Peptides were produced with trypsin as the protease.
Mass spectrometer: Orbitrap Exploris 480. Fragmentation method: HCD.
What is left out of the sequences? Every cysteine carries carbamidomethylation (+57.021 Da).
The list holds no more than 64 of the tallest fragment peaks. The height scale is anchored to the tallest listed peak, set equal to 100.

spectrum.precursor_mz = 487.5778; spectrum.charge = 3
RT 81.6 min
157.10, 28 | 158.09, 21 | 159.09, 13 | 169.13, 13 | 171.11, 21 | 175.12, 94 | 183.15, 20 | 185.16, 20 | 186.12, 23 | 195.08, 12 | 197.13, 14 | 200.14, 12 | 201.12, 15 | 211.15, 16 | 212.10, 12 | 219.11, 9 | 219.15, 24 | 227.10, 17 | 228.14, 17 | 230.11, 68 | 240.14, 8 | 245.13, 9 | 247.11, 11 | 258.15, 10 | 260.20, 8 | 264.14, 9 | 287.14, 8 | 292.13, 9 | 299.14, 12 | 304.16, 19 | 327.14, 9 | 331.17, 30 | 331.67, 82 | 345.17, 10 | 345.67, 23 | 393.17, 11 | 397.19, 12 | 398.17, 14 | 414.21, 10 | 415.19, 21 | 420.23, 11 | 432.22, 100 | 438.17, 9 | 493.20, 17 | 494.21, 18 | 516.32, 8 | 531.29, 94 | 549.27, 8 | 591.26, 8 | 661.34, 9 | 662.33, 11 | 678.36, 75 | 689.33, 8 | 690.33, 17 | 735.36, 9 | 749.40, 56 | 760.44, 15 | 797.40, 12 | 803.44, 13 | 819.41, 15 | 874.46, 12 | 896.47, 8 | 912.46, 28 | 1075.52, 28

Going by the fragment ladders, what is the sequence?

Converting the precursor at m/z 487.5778 (3+) to neutral mass gives 1459.712 Da.

y series | from C-terminus | start H2O + H+ (19.018):
y1 175.12: +156.10 = R
y2 304.16: +129.04 = E
y3 432.22: +128.06 = Q
y4 531.29: +99.07 = V
y5 678.36: +147.07 = F
y6 749.40: +71.04 = A
y7 912.46: +163.06 = Y
y8 1075.52: +163.06 = Y
Between the last y ion and the whole peptide (MH+): 385.20 = a gap of unknown composition

b series from the N-terminal end, starting value H+ (1.007):
b? 157.10: +156.09 = a mass that would fit R, or G + V
b? 258.15: +101.05 = T
b? 549.27: +291.12 = a mass that would fit Q + Y

b 258.15 plus y 1075.52 differs from the neutral mass plus two protons by 128.06 = Q

That gives <156.09>TQYYAFVQER; these steps do not settle the rest.

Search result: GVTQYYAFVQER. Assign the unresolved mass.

156.09: GV, 156.090 by calculation
The whole peptide comes to 1459.710 Da, against 1459.712 measured.

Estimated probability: 0.99
What each peak is: {"157.10": "b(2)", "158.09": "y(1)-NH3", "175.12": "y(1)", "200.14": "int(VQ-CO)", "201.12": "int(VT)", "212.10": "int(TQ-H2O)", "219.11": "int(AF)", "228.14": "int(VQ)", "230.11": "int(TQ)", "240.14": "b(3)-H2O", "258.15": "b(3)", "264.14": "int(QY-CO)", "287.14": "y(2)-NH3", "292.13": "int(QY)", "299.14": "int(YY-CO)", "304.16": "y(2)", "327.14": "int(YY)", "331.17": "y(5)-NH3++", "398.17": "int(YYA)", "414.21": "y(3)-H2O", "415.19": "y(3)-NH3", "432.22": "y(3)", "531.29": "y(4)", "549.27": "b(5)", "661.34": "y(5)-NH3", "678.36": "y(5)", "749.40": "y(6)", "912.46": "y(7)", "1075.52": "y(8)"}